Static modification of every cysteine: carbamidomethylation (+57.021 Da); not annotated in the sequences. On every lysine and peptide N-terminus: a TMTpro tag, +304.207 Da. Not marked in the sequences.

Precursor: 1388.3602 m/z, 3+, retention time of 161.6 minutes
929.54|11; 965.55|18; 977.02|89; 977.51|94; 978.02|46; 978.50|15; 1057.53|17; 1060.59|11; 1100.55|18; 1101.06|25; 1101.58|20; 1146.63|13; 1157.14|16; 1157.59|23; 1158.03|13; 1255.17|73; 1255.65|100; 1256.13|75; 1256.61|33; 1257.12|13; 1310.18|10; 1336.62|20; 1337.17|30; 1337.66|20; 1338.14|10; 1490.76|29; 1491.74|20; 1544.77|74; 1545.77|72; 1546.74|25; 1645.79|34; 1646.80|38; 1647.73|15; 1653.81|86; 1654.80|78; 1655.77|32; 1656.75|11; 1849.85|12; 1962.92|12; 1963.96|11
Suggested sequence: SNGLGPVMSGNTAYPVISCPPLTPDWGVQDVWSSLR at M+1 (moderate, 70%) or SNGLGPVMSGN(+0.98)TAYPVISCPPLTPDWGVQDVWSSLR (very low, 10%)
Observed mass: 4162.059 Da (M+1 peak)
Peaks accounted for for the leading candidate: 977.02 (y17^2+); 1653.81 (b14); 1654.80 (b14 isotope); 1544.77 (y13); 1255.17 (y22^2+); 1545.77 (y13 isotope); 1646.80 (y14 isotope); 1645.79 (y14); 1490.76 (b13); 1491.74 (b13 isotope); 1336.62 (y23^2+); 1100.55 (y19^2+); 1157.14 (y20^2+); 1146.63 (y10); 1849.85 (b16); 1962.92 (b17); 929.54 (b7); 1060.59 (b8); 1963.96 (b17 isotope)

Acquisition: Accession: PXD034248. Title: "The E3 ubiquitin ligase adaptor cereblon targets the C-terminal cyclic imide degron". The origin of the sample is Homo sapiens. Cleaved with trypsin. Ion dissociation was performed by CID. Fragments were measured at unit resolution, so match them within 0.5 m/z.